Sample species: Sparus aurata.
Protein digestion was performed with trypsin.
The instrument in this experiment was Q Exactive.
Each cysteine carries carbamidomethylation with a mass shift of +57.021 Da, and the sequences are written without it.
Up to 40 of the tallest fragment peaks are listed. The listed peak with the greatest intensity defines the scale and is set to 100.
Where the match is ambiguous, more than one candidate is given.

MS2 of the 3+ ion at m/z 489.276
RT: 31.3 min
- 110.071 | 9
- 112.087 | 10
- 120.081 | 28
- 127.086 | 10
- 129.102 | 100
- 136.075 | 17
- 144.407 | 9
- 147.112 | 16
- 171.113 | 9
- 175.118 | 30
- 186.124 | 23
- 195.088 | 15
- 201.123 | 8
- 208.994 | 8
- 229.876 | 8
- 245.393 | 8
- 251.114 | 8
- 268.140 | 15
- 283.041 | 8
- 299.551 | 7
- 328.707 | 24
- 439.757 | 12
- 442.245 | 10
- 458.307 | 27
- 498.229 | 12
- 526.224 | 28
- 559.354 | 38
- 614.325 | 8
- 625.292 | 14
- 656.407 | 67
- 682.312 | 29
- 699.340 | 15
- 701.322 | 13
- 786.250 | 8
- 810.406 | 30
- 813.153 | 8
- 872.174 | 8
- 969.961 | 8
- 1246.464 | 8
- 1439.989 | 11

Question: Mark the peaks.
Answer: 175.118: y1 +R; 458.307: y4 +AVI; 559.354: y5 +T; 656.407: y6 +P; 328.707: y6++; 268.140: b2 +[Gln->pyro-Glu]-QR; 526.224: b4 +EE; 625.292: b5 +V; 682.312: b6 +G; 810.406: b7 +K; 251.114: b2-NH3; 498.229: a4; 171.113: internal-AV; 186.124: internal-GK; 112.087: immonium R-NH3

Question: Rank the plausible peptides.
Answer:
1. [Gln->pyro-Glu]-QREEVGKPTAVIR (confident, 99%)

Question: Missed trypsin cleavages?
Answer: Yes: after R2 (1 in all).